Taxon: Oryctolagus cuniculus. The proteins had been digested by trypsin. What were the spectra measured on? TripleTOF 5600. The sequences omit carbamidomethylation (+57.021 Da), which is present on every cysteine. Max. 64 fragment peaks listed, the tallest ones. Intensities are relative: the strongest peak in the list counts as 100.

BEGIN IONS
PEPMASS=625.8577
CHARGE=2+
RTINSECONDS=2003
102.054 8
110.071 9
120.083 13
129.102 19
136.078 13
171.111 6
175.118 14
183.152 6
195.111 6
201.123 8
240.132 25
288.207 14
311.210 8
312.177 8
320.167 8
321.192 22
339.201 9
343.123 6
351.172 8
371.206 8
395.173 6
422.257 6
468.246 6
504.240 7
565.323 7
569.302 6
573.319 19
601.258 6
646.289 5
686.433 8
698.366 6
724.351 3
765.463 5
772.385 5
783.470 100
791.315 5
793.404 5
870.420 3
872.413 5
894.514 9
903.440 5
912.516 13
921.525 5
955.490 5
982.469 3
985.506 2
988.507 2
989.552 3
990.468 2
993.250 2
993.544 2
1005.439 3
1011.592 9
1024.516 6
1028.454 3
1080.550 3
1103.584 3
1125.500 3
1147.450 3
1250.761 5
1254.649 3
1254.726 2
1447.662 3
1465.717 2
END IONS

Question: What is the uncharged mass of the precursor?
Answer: First m/z − 1.00728, then × 2: 1249.701 Da.

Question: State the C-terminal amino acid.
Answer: R (arginine).

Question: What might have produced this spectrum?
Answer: (pyro)-QKVEPLGVELR
Certainty: 99%

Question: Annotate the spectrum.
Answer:
- 102.054: imm E
- 175.118: y1
- 240.132: b2
- 288.207: y2
- 311.210: a3
- 321.192: b3-H2O
- 339.201: b3
- 468.246: b4
- 686.433: y6
- 765.463: y7-H2O
- 783.470: y7
- 894.514: y8-H2O
- 912.516: y8
- 1011.592: y9

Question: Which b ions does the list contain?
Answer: b2, b3 and b4.

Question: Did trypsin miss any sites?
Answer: The count is 1, after K2.

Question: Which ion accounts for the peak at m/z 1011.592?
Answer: m/z 1011.592 is identified as y9, representing the last 9 residues (VEPLGVELR), charge 1+.